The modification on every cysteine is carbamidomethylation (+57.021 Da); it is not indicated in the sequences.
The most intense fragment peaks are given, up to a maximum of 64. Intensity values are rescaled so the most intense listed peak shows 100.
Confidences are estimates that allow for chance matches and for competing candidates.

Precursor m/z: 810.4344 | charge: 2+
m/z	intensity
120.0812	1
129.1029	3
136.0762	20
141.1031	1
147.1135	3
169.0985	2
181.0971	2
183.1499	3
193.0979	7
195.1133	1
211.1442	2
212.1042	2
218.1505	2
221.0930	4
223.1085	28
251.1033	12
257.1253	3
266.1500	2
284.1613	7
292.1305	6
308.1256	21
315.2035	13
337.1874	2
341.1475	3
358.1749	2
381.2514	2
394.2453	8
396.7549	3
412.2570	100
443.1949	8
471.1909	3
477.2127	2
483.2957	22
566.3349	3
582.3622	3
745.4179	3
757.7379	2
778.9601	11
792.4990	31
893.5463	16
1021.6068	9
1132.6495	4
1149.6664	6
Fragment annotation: 147.11: y1+ +K, 218.15: y2+ +A, 315.20: y3+ +P, 412.26: y4+ +P, 483.30: y5+ +A, 582.36: y6+ +V, 792.50: y8+ +PI, 396.75: y8++, 893.55: y9+ +T, 1021.61: y10+ +Q, 1149.67: y11+ +Q, 251.10: b2+ +SY, 308.13: b3+ +G, 471.19: b4+ +Y, 129.10: y1-H2O+, 394.25: y4-H2O+, 1132.65: y11-NH3+, 566.33: y11-H2O++, 223.11: a2+, 443.19: a4+, 141.10: int. AP-CO, 169.10: int. AP, 183.15: int. PI-CO, 193.10: int. YG-CO, 195.11: int. PP, 211.14: int. PI, 221.09: int. YG, 257.13: int. QQ, 266.15: int. APP, 292.13: int. YQ, 337.19: int. APPA, 358.17: int. QQT, 381.25: int. PIVA, 477.21: int. GYQQ, 136.08: immonium Y
Suggested sequence: SYGYQQTPIVAPPAK
Probability: 99%
Mods: none
Elemental formula: C75H114N18O22
Theoretical neutral mass: 1618.8355 Da
Precursor error: +11.6 ppm
Termini: one end was not made by the enzyme
Order not shown by the fragments: S1-Y2, P8-I9

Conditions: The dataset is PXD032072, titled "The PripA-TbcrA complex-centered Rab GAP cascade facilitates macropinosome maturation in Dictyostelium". The sample is from Dictyostelium discoideum. Protease used: trypsin. Instrument used: Q Exactive. Fragmentation used: HCD.